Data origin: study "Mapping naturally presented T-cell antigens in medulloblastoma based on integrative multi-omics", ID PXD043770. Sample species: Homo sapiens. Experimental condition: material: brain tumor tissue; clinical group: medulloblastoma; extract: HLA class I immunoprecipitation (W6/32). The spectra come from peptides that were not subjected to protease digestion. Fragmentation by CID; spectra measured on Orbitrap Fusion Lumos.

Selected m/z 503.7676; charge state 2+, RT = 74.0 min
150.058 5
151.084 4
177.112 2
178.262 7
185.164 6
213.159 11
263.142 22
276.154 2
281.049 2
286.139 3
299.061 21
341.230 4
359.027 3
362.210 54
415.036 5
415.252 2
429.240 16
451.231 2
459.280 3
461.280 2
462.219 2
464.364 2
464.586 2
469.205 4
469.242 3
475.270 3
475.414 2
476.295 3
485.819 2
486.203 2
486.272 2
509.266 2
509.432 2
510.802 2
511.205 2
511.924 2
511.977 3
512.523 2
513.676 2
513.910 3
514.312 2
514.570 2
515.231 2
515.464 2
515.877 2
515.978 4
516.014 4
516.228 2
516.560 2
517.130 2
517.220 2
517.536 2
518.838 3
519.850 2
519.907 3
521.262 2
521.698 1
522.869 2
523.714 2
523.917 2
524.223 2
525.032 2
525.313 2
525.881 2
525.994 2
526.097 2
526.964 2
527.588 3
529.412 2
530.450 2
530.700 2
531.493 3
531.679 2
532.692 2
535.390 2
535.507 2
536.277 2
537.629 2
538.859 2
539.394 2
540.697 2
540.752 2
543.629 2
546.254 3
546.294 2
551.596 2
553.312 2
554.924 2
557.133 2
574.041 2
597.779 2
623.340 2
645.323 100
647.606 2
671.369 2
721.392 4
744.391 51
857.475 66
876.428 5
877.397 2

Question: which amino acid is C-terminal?
Methionine (M)

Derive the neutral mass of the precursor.
1005.521 Da, which is the difference m/z − 1.00728 multiplied by 2.

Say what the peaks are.
150.058 [y1]; 263.142 [y2]; 362.210 [y3]; 461.280 [y4]; 721.392 [y6]; 286.139 [b3]; 546.254 [b5]; 645.323 [b6]; 744.391 [b7]; 857.475 [b8]; 185.164 [internal VI-CO]; 213.159 [internal VI]

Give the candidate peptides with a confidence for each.
VADPYVVIM
P(correct): 0.99
Lower-ranked matches: none

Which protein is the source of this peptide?
Cleavage and polyadenylation specificity factor subunit 1 (CPSF1, Q10570), residues 651 to 659.

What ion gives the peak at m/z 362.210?
The signal at m/z 362.210 is annotated y3: the last 3 residues (VIM), charge 1+.